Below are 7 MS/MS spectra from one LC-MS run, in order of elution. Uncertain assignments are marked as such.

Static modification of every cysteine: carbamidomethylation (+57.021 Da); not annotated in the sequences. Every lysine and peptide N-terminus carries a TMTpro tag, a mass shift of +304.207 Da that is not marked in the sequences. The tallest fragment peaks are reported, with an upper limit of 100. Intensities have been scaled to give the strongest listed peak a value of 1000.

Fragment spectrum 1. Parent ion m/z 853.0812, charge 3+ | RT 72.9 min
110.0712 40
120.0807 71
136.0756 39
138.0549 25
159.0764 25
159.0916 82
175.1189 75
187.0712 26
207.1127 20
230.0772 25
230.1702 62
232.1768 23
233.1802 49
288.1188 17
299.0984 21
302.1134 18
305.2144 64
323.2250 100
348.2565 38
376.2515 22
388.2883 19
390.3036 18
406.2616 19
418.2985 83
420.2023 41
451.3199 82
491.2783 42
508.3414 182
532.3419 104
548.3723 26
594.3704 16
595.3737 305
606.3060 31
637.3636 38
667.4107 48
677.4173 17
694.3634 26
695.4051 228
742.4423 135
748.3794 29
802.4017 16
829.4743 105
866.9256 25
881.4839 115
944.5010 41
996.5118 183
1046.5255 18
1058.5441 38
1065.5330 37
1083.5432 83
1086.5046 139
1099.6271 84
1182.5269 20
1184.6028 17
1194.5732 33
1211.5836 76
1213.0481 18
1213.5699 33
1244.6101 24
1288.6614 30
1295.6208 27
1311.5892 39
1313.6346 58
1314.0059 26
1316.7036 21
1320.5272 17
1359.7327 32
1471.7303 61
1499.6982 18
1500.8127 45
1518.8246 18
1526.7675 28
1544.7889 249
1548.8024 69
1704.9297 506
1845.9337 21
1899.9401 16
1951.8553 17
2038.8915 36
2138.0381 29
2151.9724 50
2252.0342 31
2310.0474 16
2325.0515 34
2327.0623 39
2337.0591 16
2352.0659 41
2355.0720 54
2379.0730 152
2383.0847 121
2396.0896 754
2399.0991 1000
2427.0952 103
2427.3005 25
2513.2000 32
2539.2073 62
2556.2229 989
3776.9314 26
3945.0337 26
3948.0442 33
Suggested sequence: TISASTQVQGGDFNLYENMR with a sodium ion in place of a proton (+21.982 Da) (unlocalised) 0.40
Annotation: [(120.0807, "imm(F)"), (136.0756, "imm(Y)"), (175.1189, "y1"), (305.2144, "cleaved tag"), (406.2616, "b1"), (420.2023, "y3"), (677.4173, "b4"), (1086.5046, "y8"), (1316.7036, "b11-H2O"), (1320.5272, "y11-NH3"), (1471.7303, "b12"), (1845.9337, "b15"), (1951.8553, "y17"), (2038.8915, "y18"), (2138.0381, "b17"), (2151.9724, "y19")]

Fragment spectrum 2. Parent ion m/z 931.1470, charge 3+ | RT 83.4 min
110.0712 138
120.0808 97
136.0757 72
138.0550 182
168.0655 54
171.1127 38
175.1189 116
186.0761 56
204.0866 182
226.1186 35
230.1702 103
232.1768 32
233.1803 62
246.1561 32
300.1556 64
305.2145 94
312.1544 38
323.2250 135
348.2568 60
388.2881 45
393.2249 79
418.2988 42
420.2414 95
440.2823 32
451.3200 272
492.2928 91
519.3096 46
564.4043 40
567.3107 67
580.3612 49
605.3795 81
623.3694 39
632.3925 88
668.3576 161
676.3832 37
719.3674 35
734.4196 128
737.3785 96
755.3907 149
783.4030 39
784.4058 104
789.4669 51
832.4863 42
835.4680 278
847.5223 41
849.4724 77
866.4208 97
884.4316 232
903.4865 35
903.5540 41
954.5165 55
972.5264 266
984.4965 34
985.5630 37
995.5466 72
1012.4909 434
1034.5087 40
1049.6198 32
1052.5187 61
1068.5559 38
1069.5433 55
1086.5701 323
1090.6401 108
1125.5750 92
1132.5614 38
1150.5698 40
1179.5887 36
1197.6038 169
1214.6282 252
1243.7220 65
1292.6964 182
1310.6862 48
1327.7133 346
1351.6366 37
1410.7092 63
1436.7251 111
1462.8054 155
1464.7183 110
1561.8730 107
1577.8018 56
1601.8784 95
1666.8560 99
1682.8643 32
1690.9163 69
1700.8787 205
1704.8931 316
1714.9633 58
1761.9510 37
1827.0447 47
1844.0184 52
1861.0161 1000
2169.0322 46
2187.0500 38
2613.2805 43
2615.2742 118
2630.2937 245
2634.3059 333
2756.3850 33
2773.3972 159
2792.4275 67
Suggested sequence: DFTSEQID(-h2o)EILQNHTEIVFAR 0.50; DFTSEQIDE(-h2o)ILQNHTEIVFAR 0.40
Annotation under the best match: [(110.0712, "imm(H)"), (120.0808, "imm(F)"), (175.1189, "y1"), (246.1561, "y2"), (305.2145, "cleaved tag"), (393.2249, "y3"), (420.2414, "b1"), (492.2928, "y4"), (567.3107, "b2"), (605.3795, "y5"), (668.3576, "b3"), (734.4196, "y6"), (737.3785, "b4-H2O"), (755.3907, "b4"), (835.4680, "y7"), (866.4208, "b5-H2O"), (884.4316, "b5"), (972.5264, "y8"), (984.4965, "a6"), (1012.4909, "b6"), (1068.5559, "y9-H2O"), (1069.5433, "y9-NH3"), (1086.5701, "y9"), (1125.5750, "b7"), (1150.5698, "b17++"), (1197.6038, "y10-NH3"), (1214.6282, "y10"), (1310.6862, "y11-NH3"), (1327.7133, "y11"), (1351.6366, "b9"), (1436.7251, "a10"), (1464.7183, "b10"), (1577.8018, "b11"), (1666.8560, "y14"), (2169.0322, "b16-H2O"), (2187.0500, "b16")]

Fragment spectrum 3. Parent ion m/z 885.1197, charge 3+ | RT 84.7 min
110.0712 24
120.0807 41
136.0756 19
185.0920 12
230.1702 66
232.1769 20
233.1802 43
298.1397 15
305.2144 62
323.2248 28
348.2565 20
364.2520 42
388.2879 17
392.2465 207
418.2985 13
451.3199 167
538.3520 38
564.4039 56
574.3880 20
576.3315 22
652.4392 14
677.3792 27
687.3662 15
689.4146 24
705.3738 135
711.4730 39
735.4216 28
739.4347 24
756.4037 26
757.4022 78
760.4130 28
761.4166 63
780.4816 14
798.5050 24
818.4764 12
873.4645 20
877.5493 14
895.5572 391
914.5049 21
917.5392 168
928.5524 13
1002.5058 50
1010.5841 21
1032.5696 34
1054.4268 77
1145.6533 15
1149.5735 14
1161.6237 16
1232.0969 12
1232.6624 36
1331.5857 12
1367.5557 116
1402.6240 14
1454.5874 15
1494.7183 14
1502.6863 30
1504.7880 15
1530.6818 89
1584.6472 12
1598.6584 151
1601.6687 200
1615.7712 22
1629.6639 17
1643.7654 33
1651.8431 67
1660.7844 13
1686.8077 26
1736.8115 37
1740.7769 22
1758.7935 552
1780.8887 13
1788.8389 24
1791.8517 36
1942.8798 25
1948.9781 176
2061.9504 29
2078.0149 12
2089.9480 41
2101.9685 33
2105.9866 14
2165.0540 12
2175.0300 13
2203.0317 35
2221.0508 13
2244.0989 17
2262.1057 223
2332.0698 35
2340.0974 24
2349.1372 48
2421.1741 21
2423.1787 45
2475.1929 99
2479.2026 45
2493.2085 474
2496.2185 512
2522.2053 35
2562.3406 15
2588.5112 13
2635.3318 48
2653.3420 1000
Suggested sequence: unknown

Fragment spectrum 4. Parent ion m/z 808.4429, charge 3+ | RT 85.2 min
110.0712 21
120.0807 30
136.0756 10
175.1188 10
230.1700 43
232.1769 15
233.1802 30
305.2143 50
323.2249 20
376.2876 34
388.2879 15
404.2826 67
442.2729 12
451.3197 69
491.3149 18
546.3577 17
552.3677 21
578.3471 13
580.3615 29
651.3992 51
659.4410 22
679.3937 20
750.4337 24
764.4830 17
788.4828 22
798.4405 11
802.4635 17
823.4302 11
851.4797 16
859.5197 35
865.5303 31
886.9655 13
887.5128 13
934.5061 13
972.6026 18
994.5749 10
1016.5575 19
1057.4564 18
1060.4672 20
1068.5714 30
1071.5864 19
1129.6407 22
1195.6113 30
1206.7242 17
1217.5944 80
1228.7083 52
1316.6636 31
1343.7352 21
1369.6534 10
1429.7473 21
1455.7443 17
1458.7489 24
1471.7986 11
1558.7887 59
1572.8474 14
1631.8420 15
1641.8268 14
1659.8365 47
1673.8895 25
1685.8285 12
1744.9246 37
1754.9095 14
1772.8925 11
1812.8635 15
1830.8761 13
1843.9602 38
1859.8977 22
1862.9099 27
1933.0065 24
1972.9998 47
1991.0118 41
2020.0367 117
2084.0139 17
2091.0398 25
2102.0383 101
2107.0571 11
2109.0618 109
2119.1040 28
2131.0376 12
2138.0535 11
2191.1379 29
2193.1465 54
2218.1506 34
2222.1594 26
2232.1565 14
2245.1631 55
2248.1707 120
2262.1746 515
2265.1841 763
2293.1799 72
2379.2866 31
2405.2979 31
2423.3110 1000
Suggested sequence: VSSTATTQDVIETLAEK, carrying a sodium ion in place of a proton (+21.982 Da) at an undetermined site 0.90
Annotation: [(305.2143, "cleaved tag"), (376.2876, "a1"), (404.2826, "b1"), (451.3197, "y1"), (491.3149, "b2"), (578.3471, "b3"), (580.3615, "y2"), (651.3992, "y3"), (679.3937, "b4"), (750.4337, "b5"), (764.4830, "y4"), (851.4797, "b6"), (865.5303, "y5"), (994.5749, "y6"), (1206.7242, "y8"), (1217.5944, "b9"), (1316.6636, "b10"), (1343.7352, "y9"), (1429.7473, "b11"), (1471.7986, "y10"), (1558.7887, "b12"), (1572.8474, "y11"), (1631.8420, "a13"), (1641.8268, "b13-H2O"), (1659.8365, "b13"), (1673.8895, "y12"), (1744.9246, "y13"), (1754.9095, "b14-H2O"), (1843.9602, "b15"), (1933.0065, "y15"), (1972.9998, "b16"), (2020.0367, "y16"), (2423.3110, "prec")]

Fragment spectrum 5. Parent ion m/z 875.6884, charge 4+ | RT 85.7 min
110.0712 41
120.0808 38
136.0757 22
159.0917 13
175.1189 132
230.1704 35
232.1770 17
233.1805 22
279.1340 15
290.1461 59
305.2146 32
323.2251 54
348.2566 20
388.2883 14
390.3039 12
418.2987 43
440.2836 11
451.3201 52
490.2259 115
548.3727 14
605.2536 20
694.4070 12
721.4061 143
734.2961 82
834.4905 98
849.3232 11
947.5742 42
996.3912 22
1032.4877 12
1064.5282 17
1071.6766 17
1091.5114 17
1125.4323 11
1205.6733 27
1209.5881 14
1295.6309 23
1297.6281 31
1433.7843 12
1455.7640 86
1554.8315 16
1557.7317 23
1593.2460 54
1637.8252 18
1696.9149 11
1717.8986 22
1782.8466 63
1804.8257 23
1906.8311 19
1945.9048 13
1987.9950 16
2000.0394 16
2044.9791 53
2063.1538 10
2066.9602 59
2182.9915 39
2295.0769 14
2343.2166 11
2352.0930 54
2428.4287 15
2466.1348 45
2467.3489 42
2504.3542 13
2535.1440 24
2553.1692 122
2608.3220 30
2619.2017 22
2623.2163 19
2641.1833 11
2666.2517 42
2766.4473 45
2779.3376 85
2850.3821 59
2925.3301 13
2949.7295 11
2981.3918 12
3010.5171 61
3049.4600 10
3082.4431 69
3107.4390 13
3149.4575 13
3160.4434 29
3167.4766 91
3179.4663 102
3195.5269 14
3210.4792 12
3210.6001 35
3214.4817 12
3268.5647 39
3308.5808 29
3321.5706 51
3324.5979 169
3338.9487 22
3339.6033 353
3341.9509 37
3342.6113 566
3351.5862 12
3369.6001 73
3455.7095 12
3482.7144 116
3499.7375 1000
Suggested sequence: ITSDLLSNGIDVYPQKEFDEDAEDR and a sodium ion in place of a proton (+21.982 Da), position not fixed by the fragments 0.90
Annotation: [(120.0808, "imm(F)"), (136.0757, "imm(Y)"), (175.1189, "y1"), (290.1461, "y2"), (305.2146, "cleaved tag"), (390.3039, "a1"), (418.2987, "b1"), (490.2259, "y4"), (605.2536, "y5"), (721.4061, "b4"), (734.2961, "y6"), (834.4905, "b5"), (849.3232, "y7"), (947.5742, "b6"), (996.3912, "y8"), (1125.4323, "y9"), (1205.6733, "b9"), (1455.7640, "b11"), (1554.8315, "b12"), (1557.7317, "y10"), (1717.8986, "b13"), (1782.8466, "y12"), (1945.9048, "y13"), (2044.9791, "y14"), (2295.0769, "y16"), (2352.0930, "y17"), (2466.1348, "y18"), (2504.3542, "b17"), (2535.1440, "y19-H2O"), (2553.1692, "y19"), (2666.2517, "y20"), (2766.4473, "b19"), (2779.3376, "y21"), (2981.3918, "y23"), (3010.5171, "b21"), (3082.4431, "y24"), (3210.6001, "b23"), (3308.5808, "b24-NH3"), (3499.7375, "prec")]

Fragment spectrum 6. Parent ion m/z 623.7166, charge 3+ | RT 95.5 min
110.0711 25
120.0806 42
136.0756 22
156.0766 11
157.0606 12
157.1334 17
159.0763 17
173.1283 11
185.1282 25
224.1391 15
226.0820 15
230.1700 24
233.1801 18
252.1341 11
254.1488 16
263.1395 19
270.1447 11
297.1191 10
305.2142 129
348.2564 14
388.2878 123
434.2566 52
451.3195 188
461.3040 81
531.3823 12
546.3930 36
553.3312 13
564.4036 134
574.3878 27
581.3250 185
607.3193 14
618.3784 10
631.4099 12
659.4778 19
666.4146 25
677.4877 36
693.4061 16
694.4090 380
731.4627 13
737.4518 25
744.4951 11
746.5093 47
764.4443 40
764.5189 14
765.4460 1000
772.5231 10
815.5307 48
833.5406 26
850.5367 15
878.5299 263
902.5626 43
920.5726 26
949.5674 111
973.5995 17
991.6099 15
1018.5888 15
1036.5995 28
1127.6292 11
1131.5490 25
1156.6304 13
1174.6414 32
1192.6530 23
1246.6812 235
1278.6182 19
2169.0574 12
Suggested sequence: EFLALASS(-h2o)SLLK 0.60; EFLALASSS(-h2o)LLK 0.25
Annotation under the best match: [(120.0806, "imm(F)"), (157.0606, "internal SS(-h2o)"), (157.1334, "internal LA-CO"), (159.0763, "internal AS"), (185.1282, "internal LA"), (252.1341, "internal S(-h2o)SL-H2O"), (270.1447, "internal S(-h2o)SL"), (305.2142, "cleaved tag"), (434.2566, "b1"), (451.3195, "y1"), (546.3930, "y2-H2O"), (553.3312, "a2"), (564.4036, "y2"), (581.3250, "b2"), (659.4778, "y3-H2O"), (666.4146, "a3"), (677.4877, "y3"), (694.4090, "b3"), (737.4518, "a4"), (746.5093, "y4-H2O"), (764.5189, "y4"), (765.4460, "b4"), (815.5307, "y5-H2O"), (833.5406, "y5"), (850.5367, "a5"), (878.5299, "b5"), (902.5626, "y6-H2O"), (920.5726, "y6"), (949.5674, "b6"), (973.5995, "y7-H2O"), (991.6099, "y7"), (1018.5888, "b7-H2O"), (1036.5995, "b7"), (1174.6414, "b9-H2O"), (1192.6530, "b9")]

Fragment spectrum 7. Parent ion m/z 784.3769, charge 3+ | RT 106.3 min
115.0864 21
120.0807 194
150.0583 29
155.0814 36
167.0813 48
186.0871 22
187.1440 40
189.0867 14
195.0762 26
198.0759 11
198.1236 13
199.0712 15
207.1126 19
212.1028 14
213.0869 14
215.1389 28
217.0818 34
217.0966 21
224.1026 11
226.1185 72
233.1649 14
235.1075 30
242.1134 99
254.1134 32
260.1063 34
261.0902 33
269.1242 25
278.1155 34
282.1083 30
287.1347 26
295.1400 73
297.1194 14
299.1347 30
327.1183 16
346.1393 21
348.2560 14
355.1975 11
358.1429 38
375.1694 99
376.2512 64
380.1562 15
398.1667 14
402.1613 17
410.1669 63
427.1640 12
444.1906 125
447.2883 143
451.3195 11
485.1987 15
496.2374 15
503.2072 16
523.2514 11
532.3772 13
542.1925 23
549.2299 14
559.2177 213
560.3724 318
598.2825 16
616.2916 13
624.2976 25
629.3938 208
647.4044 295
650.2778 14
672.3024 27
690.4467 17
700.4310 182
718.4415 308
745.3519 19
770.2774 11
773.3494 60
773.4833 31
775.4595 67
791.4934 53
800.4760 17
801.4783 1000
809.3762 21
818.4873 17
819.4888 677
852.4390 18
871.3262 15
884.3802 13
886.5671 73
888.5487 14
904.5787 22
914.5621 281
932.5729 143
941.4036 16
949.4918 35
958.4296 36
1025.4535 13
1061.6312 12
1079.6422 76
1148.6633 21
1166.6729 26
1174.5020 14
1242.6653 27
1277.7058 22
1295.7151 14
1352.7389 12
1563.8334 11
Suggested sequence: AALSATIFSEGQTLDS(ph)PQM 0.98
Theoretical neutral mass: 2350.1088 Da | Backbone bonds with an ion: 16 of 18
Annotation: [(120.0807, "imm(F)"), (150.0583, "y1"), (186.0871, "internal GQ"), (187.1440, "internal TI-CO"), (189.0867, "internal SE-CO"), (198.1236, "internal PQ-CO"), (199.0712, "internal SE-H2O"), (207.1126, "internal FS-CO"), (215.1389, "internal TI"), (217.0818, "internal SE"), (217.0966, "internal FS-H2O"), (226.1185, "internal PQ"), (235.1075, "internal FS"), (260.1063, "y2-H2O"), (261.0902, "y2-NH3"), (269.1242, "internal GQT-H2O"), (278.1155, "y2"), (287.1347, "internal GQT"), (348.2560, "a1"), (358.1429, "y3-NH3"), (375.1694, "y3"), (376.2512, "b1"), (402.1613, "internal SEGQ"), (444.1906, "y4-H3PO4"), (447.2883, "b2"), (532.3772, "a3"), (559.2177, "y5-H3PO4"), (560.3724, "b3"), (629.3938, "b4-H2O"), (647.4044, "b4"), (672.3024, "y6-H3PO4"), (690.4467, "a5"), (700.4310, "b5-H2O"), (718.4415, "b5"), (770.2774, "y6"), (773.3494, "y7-H3PO4"), (791.4934, "a6"), (801.4783, "b6-H2O"), (819.4888, "b6"), (871.3262, "y7"), (904.5787, "a7"), (914.5621, "b7-H2O"), (932.5729, "b7"), (958.4296, "y9-H3PO4"), (1061.6312, "b8-H2O"), (1079.6422, "b8"), (1148.6633, "b9-H2O"), (1166.6729, "b9"), (1174.5020, "y11-H3PO4"), (1277.7058, "b10-H2O"), (1295.7151, "b10"), (1352.7389, "b11"), (1563.8334, "b13-H2O")]

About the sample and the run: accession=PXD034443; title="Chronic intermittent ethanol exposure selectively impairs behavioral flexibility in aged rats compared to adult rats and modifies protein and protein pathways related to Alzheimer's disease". The biological source of the sample is Rattus norvegicus. Recorded for this sample: material: hippocampus; time: aged (70 weeks old at start); tmt mix: ethanol gavage and water gavage rats; fraction: 22. The protease used was trypsin. Data were collected on Q Exactive HF.